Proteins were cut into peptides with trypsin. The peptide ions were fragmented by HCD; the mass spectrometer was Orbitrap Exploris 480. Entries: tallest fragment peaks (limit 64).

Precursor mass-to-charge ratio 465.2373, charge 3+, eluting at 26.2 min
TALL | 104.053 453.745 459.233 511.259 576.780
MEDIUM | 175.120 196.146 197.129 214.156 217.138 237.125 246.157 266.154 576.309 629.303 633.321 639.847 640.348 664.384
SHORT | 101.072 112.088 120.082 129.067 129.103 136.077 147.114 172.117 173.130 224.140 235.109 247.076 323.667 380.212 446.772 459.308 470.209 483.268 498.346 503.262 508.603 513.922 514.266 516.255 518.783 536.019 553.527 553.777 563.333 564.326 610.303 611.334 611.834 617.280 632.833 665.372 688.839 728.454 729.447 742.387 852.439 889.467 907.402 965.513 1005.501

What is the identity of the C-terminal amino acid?
R (arginine).

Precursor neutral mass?
1392.690 Da = 3 × (m/z − 1.00728).

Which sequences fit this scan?
QIMDFIDREAR (0.99)

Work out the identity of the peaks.
y1+	175.120
y2+	246.157
y4++	266.154
y5++	323.667
y6++	380.212
y7++	453.745
y8++	511.259
y9++	576.780
y10++	633.321
y5-NH3+	629.303
y6-NH3+	742.387
b2-H2O+	224.140
b4-H2O+	470.209
b5-H2O+	617.280
a1+	101.072
a2+	214.156
p-H2O+++	459.233
int MD	247.076
int IDRE	514.266
imm(M)	104.053
imm(R-NH3)	112.088
imm(F)	120.082

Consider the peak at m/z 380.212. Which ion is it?
The m/z 380.212 peak is y6++, meaning the last 6 residues (IDREAR), charge 2+.

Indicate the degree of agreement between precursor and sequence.
Error in ppm: +5.8 (calculated m/z 465.2346).

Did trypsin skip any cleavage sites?
Missed after R8; count 1.